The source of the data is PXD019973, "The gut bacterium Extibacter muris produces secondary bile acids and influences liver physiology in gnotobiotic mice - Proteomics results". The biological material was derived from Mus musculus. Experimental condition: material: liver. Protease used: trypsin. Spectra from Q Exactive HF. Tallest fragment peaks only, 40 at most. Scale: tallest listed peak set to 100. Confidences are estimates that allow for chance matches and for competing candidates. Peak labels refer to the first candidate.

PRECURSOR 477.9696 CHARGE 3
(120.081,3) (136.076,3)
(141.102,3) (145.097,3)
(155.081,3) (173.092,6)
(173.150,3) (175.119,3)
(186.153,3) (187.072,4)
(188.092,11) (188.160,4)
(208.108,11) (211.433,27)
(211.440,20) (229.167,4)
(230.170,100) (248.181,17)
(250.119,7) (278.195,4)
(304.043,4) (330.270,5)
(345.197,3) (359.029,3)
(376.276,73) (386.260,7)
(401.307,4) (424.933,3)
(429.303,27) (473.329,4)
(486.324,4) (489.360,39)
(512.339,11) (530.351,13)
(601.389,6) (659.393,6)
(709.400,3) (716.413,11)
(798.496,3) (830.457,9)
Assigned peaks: 376.276 y1; 489.360 y2; 429.303 b2; 530.351 b3; 601.389 b4; 716.413 b5; 830.457 b6; 512.339 b3-H2O; 330.270 a1; 401.307 a2; 145.097 internal AT-CO; 155.081 internal AT-H2O; 173.092 internal AT; 187.072 internal AD; 230.170 intact tag
Shortlist:
* K[+229.1629]ATADNLIK[+229.1629] (fairly confident)
Modifications: a TMT 6/10/11-plex tag on K1 and a TMT 6/10/11-plex tag on K9
Theoretical neutral mass: 1430.8863 Da
Error: +0.5 ppm
Matched intensity: 66%
Cleavages seen: 7 of 8
Species: Mus musculus
Precursor neutral mass: 1430.887 Da
Residues the ladder does not order: K1-A2